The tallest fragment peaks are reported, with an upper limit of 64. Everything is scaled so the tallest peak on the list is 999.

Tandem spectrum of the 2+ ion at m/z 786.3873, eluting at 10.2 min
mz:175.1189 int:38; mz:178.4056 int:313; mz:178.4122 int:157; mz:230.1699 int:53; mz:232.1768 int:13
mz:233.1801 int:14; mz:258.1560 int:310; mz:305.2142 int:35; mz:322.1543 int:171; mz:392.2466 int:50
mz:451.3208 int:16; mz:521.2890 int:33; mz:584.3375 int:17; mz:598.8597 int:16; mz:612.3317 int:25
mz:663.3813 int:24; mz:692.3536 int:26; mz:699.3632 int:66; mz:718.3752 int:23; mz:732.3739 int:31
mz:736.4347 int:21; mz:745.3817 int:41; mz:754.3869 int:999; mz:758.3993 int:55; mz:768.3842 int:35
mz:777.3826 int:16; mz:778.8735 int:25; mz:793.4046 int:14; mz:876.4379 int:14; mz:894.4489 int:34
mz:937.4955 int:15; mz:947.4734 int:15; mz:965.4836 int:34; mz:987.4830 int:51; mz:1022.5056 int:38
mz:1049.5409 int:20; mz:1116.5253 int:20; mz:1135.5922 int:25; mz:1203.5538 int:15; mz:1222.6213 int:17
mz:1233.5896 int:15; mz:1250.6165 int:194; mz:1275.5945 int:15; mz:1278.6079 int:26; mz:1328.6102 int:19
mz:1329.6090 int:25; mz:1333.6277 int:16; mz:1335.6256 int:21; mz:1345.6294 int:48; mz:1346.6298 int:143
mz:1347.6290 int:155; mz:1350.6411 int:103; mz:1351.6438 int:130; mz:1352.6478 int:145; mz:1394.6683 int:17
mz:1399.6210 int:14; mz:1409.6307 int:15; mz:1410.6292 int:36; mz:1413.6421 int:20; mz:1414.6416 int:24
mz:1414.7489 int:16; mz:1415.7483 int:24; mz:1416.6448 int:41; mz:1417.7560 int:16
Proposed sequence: (tmtpro)-SEGNTTAGLDM(ox)R - very strong, 99%
Mods: a TMTpro tag on the N-terminus and oxidation on M11
Calculated monoisotopic mass: 1570.7582 Da
Precursor mass error: +1.2 ppm
Matched intensity: 51%
From protein: T-complex protein 1 subunit beta (CCT2, P78371)
Organism: Homo sapiens
Observed mass: 1570.760 Da
Specificity: one end was not made by the enzyme
Residues the ladder does not order: G3-N4
Fragment annotation: 754.3869 precursor-CH4SO++, 258.1560 y2-CH4SO+, 1250.6165 b10+, 322.1543 y2+, 987.4830 y10-CH4SO+, 392.2466 b1+, 1022.5056 b8+, 175.1189 y1+, 305.2142 intact tag, 965.4836 b7+, 894.4489 b6+, 521.2890 b2+, 692.3536 b4+, 1135.5922 b9+, 1116.5253 y11-CH4SO+, 1222.6213 a10+, 777.3826 precursor-H2O++, 947.4734 b7-H2O+, 937.4955 a7+, 1233.5896 b10-NH3+, 876.4379 b6-H2O+, 793.4046 b5+

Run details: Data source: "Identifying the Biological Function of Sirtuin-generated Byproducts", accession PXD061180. The sample was obtained from Homo sapiens. Sample details: strain: HCT116; material: cell lysate; extract: soluble fraction after 48-58 °C heat gradient; multiplexed treatments: water control, O-acetyl-ADP-ribose, ADP-ribose, nicotinamide, NAD, AMP (1 mM each). Cleaved with trypsin. Setup: Orbitrap Fusion Lumos, HCD.